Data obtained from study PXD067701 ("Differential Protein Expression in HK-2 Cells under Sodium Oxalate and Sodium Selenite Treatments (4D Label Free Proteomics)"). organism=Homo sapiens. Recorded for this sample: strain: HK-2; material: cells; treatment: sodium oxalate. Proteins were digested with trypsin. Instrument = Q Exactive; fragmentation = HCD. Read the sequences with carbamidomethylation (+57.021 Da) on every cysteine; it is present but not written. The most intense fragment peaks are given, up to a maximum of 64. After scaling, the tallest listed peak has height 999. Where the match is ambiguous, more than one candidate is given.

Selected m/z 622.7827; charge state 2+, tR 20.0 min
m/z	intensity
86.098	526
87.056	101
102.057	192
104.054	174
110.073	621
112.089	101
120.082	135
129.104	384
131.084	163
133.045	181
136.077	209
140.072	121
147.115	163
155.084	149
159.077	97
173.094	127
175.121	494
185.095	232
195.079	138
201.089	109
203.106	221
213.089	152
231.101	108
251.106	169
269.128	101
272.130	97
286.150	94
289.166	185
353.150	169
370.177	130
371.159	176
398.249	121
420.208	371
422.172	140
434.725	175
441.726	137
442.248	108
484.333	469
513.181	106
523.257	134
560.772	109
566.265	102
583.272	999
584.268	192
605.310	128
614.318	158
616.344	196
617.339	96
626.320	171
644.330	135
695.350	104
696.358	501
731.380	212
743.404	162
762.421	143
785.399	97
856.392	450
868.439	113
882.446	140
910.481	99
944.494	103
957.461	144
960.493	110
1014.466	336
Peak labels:
- Imm-L/I, 86.10
- Imm-N, 87.06
- a_1, 102.06
- Imm-M, 104.05
- Imm-R-NH3, 112.09
- Imm-C(cam), 133.05
- Imm-Y, 136.08
- y_1, 175.12
- a_2, 203.11
- b_2-H2O, 213.09
- b_2, 231.10
- y_2, 289.17
- b_4-H2O, 371.16
- y_3, 420.21
- y_4, 583.27
- y_5, 696.36
- y_6, 856.39
- y_8, 1014.47
Ranking: {"ETGTCIYMNR": "confident"}
Modified residues: only the fixed ones | Theoretical neutral mass: 1243.5325 Da | Matched intensity: 43% | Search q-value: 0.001 | Cleavage: one end was not made by the enzyme | Order taken from the database: E1-T2, G3-T4